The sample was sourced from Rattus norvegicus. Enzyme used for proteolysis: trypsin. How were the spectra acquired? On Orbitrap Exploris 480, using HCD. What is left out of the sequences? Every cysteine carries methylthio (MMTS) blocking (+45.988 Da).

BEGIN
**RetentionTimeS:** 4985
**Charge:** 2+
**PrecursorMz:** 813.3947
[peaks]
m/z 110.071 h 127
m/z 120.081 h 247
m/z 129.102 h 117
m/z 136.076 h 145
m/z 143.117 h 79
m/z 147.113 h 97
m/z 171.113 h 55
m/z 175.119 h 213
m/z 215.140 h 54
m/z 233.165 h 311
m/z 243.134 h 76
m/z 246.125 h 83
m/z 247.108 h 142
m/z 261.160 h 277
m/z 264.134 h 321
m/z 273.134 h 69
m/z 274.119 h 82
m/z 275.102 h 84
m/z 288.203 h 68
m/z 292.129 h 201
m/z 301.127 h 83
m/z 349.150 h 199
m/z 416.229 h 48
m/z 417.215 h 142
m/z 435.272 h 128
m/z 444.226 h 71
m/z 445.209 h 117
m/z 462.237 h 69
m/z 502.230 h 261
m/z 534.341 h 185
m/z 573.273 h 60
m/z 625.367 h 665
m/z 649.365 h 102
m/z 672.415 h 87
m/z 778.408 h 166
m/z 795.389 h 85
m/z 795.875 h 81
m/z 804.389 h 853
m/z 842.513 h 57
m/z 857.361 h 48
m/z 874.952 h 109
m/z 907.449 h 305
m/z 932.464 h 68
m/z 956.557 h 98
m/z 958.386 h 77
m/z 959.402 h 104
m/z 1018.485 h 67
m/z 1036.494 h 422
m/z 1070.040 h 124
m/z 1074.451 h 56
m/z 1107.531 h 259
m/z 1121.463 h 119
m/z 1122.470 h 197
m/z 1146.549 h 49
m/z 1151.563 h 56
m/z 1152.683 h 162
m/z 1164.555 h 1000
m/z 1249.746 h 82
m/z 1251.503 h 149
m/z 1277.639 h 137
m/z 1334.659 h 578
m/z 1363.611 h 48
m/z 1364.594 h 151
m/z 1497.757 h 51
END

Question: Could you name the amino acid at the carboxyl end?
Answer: R = arginine.

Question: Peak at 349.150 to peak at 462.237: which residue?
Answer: The spacing comes out at 113.087. That corresponds to leucine or isoleucine (L/I), residue mass 113.084.

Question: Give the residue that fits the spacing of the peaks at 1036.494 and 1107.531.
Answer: A difference of 71.037 is observed; it matches alanine (A), residue mass 71.037.

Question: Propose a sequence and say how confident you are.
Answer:
  QYGLGAEEEDVFIR (99%)

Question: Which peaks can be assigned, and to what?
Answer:
* 175.119 = y1
* 288.203 = y2
* 435.272 = y3
* 534.341 = y4
* 649.365 = y5
* 778.408 = y6
* 907.449 = y7
* 1036.494 = y8
* 1107.531 = y9
* 1164.555 = y10
* 1277.639 = y11
* 1334.659 = y12
* 292.129 = b2
* 349.150 = b3
* 462.237 = b4
* 1018.485 = y8-H2O
* 1146.549 = y10-H2O
* 274.119 = b2-H2O
* 275.102 = b2-NH3
* 444.226 = b4-H2O
* 445.209 = b4-NH3
* 502.230 = b5-NH3
* 264.134 = a2
* 804.389 = precursor-H2O++
* 143.117 = int(GL-CO)
* 171.113 = int(GL)
* 233.165 = int(FI-CO)
* 261.160 = int(FI)
* 120.081 = immonium F
* 136.076 = immonium Y

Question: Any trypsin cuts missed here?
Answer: It has none.

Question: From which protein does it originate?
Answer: Peroxisomal biogenesis factor 11 gamma (Pex11g, D4AEJ6), residues 140 to 153.